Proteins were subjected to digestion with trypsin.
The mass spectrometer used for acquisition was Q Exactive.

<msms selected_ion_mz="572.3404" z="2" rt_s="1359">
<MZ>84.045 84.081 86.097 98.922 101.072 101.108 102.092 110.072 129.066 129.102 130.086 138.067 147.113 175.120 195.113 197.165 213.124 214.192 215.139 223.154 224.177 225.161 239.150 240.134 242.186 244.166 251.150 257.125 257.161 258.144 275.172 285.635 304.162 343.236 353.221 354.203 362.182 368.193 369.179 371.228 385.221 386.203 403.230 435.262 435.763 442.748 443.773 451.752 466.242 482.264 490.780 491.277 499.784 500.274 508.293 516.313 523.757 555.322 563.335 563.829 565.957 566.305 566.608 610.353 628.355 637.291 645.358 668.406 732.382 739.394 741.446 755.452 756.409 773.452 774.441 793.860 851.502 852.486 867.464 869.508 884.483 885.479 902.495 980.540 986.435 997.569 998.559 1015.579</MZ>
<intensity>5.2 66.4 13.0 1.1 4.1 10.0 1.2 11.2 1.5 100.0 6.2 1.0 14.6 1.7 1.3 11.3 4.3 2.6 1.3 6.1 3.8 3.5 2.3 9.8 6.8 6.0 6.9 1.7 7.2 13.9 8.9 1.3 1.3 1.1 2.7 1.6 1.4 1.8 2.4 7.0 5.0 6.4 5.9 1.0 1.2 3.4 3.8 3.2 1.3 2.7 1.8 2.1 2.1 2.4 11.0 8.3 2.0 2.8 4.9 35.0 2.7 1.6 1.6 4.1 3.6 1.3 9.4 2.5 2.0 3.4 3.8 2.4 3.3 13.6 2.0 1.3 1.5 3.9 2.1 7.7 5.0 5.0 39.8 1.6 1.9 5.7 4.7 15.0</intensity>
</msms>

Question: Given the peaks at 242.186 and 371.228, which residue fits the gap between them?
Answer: The difference is 129.042, which corresponds to glutamate (E), residue mass 129.043.

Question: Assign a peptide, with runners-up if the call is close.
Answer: {"KIEKEIQQK": "very high, 99%"}

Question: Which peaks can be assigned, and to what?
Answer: y1 (147.113), y2 (275.172), y3 (403.230), y4 (516.313), y5 (645.358), y6 (773.452), y7 (902.495), y7^2 (451.752), y8 (1015.579), y8^2 (508.293), b2 (242.186), b3 (371.228), b6 (741.446), b7 (869.508), b7^2 (435.262), b8 (997.569), y1-18 (129.102), y1-17 (130.086), y2-18 (257.161), y2-17 (258.144), y3-18 (385.221), y3-17 (386.203), y7-18 (884.483), y7-17 (885.479), y7-18^2 (442.748), y8-17 (998.559), y8-17^2 (499.784), b2-18 (224.177), b2-17 (225.161), b3-18 (353.221), b3-17 (354.203), b5-18 (610.353), b7-18 (851.502), b7-17 (852.486), b8-17 (980.540), b8-17^2 (490.780), a1 (101.108), a2 (214.192), a3 (343.236), precursor-18^2 (563.335), precursor-17^2 (563.829), int QQ (257.125), int IEKE (500.274), imm(E-18) (84.045), imm(K-17) (84.081), imm(L/I) (86.097), imm(Q) (101.072), b8-17^2 isotope (491.277)